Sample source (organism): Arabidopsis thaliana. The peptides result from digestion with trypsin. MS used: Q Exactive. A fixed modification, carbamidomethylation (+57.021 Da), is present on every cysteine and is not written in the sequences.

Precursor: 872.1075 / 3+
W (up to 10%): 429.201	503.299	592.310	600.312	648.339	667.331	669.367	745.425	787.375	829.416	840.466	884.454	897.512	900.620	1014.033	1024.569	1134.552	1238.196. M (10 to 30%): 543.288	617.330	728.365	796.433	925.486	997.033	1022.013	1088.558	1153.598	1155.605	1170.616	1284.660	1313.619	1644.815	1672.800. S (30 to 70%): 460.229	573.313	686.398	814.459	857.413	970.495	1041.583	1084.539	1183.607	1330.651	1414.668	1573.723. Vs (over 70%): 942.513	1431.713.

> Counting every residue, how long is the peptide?
23 residues in total.

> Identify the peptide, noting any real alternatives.
#1 GRDTLGQEINVTCEVQQLLGNNR [99%]

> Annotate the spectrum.
460.229 y4; 573.313 y5; 686.398 y6; 814.459 y7; 942.513 y8; 1041.583 y9; 1170.616 y10; 1330.651 y11; 1431.713 y12; 1644.815 y14; 543.288 b5; 600.312 b6; 728.365 b7; 857.413 b8; 429.201 b8^2+; 970.495 b9; 1084.539 b10; 1183.607 b11; 592.310 b11^2+; 1284.660 b12; 1573.723 b14; 787.375 b14^2+; 1672.800 b15; 669.367 y6-NH3; 925.486 y8-NH3; 1024.569 y9-NH3; 1153.598 y10-NH3; 1313.619 y11-NH3; 1414.668 y12-NH3; 829.416 a8

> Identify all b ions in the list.
b5, b6, b7, b8, b9, b10, b11, b12, b14 and b15.

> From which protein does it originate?
ATP synthase subunit beta, chloroplastic (atpB, P19366), residues 51 to 73.

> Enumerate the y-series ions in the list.
y4, y5, y6, y7, y8, y9, y10, y11, y12 and y14.

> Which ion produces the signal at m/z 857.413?
The peak at m/z 857.413 is b8: the first 8 residues (GRDTLGQE), charge 1+.